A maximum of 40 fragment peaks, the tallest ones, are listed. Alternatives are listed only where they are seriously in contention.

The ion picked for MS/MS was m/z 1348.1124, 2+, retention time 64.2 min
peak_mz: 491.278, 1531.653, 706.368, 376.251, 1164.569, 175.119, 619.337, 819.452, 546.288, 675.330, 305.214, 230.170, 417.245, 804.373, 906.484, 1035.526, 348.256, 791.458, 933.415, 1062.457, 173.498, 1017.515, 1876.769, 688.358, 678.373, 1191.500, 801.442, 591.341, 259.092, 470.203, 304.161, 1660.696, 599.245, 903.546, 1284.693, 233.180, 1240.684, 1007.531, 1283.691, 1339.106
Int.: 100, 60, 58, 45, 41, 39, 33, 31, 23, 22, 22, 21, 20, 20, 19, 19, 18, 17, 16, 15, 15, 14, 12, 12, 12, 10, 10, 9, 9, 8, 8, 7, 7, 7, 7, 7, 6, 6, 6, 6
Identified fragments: 491.278 [b2] | 1531.653 [y12] | 706.368 [b4] | 376.251 [b1] | 1164.569 [b8] | 175.119 [y1] | 619.337 [b3] | 819.452 [b5] | 546.288 [y4] | 675.330 [y5] | 305.214 [whole tag] | 417.245 [y3] | 804.373 [y6] | 906.484 [b6] | 1035.526 [b7] | 348.256 [a1] | 791.458 [a5] | 933.415 [y7] | 1062.457 [y8] | 1017.515 [b7-H2O] | 1876.769 [y15] | 688.358 [b4-H2O] | 678.373 [a4] | 1191.500 [y9] | 801.442 [b5-H2O] | 591.341 [a3] | 259.092 [int EE] | 470.203 [int EPGW] | 304.161 [y2] | 1660.696 [y13] | 599.245 [int PGWEE] | 1007.531 [a7] | 1339.106 [precursor-H2O^2+]
Sequence: [+304.2071]-ADQSISEEPGWEEEEEELER
Assignment confidence: firm
Other contenders: nothing close
Error: -0.1 ppm | Matched intensity: 92% | Source protein: BSD domain containing 1 (Bsdc1, A0A8I6AS17) | Taxon: Rattus norvegicus | Order not shown by the fragments: P9-W11

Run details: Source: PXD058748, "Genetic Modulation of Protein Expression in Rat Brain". The sample under study is from Rattus norvegicus. Sample details: material: whole brain. Protein digestion was performed with trypsin. The spectra come from Orbitrap Fusion, and fragmentation was by HCD.